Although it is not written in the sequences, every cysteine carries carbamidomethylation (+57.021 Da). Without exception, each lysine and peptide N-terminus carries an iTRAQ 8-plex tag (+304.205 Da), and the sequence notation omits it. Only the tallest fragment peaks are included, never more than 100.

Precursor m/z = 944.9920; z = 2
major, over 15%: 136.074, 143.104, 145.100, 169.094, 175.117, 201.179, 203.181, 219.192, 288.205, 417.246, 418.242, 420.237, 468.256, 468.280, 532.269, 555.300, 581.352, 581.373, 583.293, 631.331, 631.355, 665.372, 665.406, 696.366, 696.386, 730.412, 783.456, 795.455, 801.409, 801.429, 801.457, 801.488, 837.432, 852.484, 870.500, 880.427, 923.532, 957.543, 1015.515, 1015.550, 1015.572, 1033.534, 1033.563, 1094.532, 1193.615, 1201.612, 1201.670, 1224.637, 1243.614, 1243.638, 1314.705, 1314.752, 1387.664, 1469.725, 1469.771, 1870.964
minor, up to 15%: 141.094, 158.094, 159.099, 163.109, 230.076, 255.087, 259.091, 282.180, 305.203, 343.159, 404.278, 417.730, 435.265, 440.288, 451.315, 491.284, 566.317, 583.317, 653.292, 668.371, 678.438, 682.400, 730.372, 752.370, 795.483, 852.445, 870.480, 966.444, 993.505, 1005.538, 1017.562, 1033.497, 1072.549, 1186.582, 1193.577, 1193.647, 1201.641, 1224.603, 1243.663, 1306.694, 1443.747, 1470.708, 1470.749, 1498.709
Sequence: DYIVQEGDVMLFR (almost certain, 99%)
PTMs: only the fixed ones
Chemical formula: C78[13C]7H133N20[15N]O25S
Error: -0.7 ppm
Cleavages seen: 10 of 12
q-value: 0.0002
Stretches of unproven order: G7-D8, L11-F12
Explained peaks: 420.24 (b1); 665.37 (y5); 136.07 (immonium Y); 583.29 (b2); 175.12 (y1); 837.43 (y7); 1193.62 (y10); 696.39 (b3); 1094.53 (y9); 795.46 (b4); 555.30 (a2); 418.24 (y3-NH3); 1469.73 (y12); 923.53 (b5); 566.32 (y4); 435.27 (y3); 1306.69 (y11); 1224.60 (b8); 158.09 (y1-NH3)

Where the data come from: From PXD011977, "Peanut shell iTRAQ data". The sample originates from Arachis hypogaea. The sample: run type: fraction series; material: shell; extract: high-pH reversed-phase peptide fraction; itraq channels: mixed treatment conditions. Protease used: trypsin. Acquired on TripleTOF 5600.